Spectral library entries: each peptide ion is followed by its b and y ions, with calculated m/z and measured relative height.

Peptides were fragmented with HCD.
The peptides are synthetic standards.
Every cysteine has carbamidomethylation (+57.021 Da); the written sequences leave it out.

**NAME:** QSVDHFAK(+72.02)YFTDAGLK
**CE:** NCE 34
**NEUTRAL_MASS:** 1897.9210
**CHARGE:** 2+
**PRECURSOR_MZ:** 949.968
147.113 (958) y1
216.098 (182) b2
260.197 (362) y2
317.218 (375) y3
388.255 (999) y4
503.282 (278) y5
567.252 (223) b5
604.330 (282) y6
751.398 (304) y7
785.358 (324) b7
914.462 (274) y8
985.474 (407) b8
1114.578 (173) y9
1185.615 (358) y10
1332.683 (306) y11
END

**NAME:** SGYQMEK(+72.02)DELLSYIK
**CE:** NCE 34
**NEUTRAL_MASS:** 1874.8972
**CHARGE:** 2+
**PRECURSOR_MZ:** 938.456
147.113 (697) y1
260.197 (512) y2
308.124 (473) b3
423.260 (283) y3
436.183 (351) b4
510.292 (999) y4
567.223 (159) b5
623.376 (390) y5
736.460 (172) y6
865.503 (248) y7
980.530 (421) y8
1180.646 (611) y9
1309.689 (599) y10
1440.729 (695) y11
END

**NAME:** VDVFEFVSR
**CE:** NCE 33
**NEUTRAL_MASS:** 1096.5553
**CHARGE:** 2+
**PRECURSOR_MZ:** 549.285
175.119 (143) y1
215.103 (440) b2
262.151 (106) y2
314.171 (150) b3
361.219 (102) y3
392.703 (13) y6^2+
442.237 (11) y7^2+
508.288 (458) y4
590.282 (12) b5
637.330 (627) y5
784.399 (999) y6
883.467 (457) y7
998.494 (433) y8
END

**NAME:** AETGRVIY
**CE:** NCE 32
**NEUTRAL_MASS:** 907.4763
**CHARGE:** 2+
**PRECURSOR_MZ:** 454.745
182.081 (240) y1
201.087 (270) b2
295.165 (30) y2
515.257 (120) b5
550.335 (20) y4
607.356 (200) y5
614.326 (150) b6
708.404 (999) y6
727.410 (120) b7
837.446 (70) y7
END

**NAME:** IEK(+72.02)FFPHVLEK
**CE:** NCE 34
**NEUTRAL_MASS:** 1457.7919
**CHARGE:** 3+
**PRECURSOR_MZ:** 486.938
147.113 (334) y1
243.134 (280) b2
276.155 (190) y2
313.187 (128) y5^2+
361.713 (243) y6^2+
389.239 (184) y3
435.248 (104) y7^2+
443.250 (85) b3
488.308 (208) y4
625.367 (331) y5
722.420 (999) y6
869.488 (311) y7
1016.556 (332) y8
END

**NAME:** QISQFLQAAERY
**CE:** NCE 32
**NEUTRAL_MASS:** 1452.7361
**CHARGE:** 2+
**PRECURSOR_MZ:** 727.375
182.081 (20) y1
242.150 (240) b2
329.182 (150) b3
338.182 (160) y2
457.241 (30) b4
467.225 (120) y3
538.262 (290) y4
604.309 (50) b5
609.299 (549) y5
636.838 (130) b11^2+
737.358 (719) y6
850.442 (719) y7
997.510 (589) y8
1125.569 (200) y9
1212.601 (999) y10
1325.685 (40) y11
END